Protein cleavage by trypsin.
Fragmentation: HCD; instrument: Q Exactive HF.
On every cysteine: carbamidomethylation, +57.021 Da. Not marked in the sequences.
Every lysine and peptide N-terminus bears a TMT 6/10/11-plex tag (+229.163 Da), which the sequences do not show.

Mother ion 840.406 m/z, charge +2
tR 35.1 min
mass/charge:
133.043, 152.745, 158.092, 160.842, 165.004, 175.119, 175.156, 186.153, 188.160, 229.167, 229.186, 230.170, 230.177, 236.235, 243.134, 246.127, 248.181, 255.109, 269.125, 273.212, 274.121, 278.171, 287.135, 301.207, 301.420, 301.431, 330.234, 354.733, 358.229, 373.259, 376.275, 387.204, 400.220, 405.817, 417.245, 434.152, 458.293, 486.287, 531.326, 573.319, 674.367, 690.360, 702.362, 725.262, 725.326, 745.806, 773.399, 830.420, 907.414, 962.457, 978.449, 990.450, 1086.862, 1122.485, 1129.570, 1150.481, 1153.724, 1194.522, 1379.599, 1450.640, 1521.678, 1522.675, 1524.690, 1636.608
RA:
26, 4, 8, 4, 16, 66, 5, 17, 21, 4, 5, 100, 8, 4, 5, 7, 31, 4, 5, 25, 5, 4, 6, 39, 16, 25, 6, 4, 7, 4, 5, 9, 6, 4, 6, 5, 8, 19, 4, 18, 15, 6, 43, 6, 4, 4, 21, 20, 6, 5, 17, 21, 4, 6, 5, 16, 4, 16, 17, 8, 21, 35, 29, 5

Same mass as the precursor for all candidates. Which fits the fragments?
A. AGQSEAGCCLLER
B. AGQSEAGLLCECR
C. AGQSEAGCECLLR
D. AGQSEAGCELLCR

It is A, AGQSEAGCCLLER.

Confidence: near certain, 99%
Peak annotations: 230.170 is tag ion | 175.119 is y1 | 702.362 is b5 | 301.207 is b1 | 133.043 is immonium C(cam) | 273.212 is a1 | 990.450 is b8 | 773.399 is b6 | 830.420 is b7 | 486.287 is b3 | 573.319 is b4 | 1379.599 is y12 | 978.449 is y8 | 1194.522 is y10 | 1150.481 is b9 | 674.367 is a5 | 387.204 is internal CLL | 458.293 is a3 | 158.092 is y1-17 | 358.229 is b2 | 246.127 is internal CL-28 | 1122.485 is a9 | 400.220 is y3-17 | 287.135 is y2-17 | 417.245 is y3 | 690.360 is y5 | 330.234 is a2 | 907.414 is y7 | 434.152 is internal CCL | 962.457 is a8 | 243.134 is internal LE | 274.121 is internal CL